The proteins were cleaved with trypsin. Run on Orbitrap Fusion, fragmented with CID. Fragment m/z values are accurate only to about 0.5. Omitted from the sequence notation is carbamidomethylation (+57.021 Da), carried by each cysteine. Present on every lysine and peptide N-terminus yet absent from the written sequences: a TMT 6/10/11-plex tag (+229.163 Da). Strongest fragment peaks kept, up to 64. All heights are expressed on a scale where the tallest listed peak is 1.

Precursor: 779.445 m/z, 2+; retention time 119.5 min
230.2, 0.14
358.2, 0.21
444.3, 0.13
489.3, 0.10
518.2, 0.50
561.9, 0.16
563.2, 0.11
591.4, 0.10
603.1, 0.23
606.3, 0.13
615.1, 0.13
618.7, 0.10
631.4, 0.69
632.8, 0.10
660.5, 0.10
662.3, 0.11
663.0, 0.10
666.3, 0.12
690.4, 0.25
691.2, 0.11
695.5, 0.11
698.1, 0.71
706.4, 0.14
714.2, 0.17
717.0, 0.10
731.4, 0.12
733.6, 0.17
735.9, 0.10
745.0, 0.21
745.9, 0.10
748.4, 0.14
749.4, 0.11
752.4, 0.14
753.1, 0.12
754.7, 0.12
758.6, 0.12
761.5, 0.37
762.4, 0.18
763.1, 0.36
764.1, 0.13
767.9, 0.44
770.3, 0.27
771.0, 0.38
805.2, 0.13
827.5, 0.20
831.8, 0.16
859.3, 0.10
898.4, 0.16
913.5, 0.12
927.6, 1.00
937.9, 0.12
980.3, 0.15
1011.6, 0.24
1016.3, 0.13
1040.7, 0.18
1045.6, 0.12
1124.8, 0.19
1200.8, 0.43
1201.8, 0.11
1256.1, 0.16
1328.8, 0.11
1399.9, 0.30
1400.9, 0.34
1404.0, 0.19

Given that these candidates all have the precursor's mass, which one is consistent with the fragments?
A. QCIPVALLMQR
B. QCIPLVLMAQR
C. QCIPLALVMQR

A. Counting the matched b and y ions gives 13 for A, 9 for B and 9 for C.

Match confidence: 99%
Assigned peaks: 358.2 -> b1, 518.2 -> b2, 631.4 -> b3, 660.5 -> y5, 731.4 -> y6, 827.5 -> b5, 898.4 -> b6, 927.6 -> y8, 1011.6 -> b7, 1040.7 -> y9, 1124.8 -> b8, 1200.8 -> y10, 1201.8 -> y10 M+1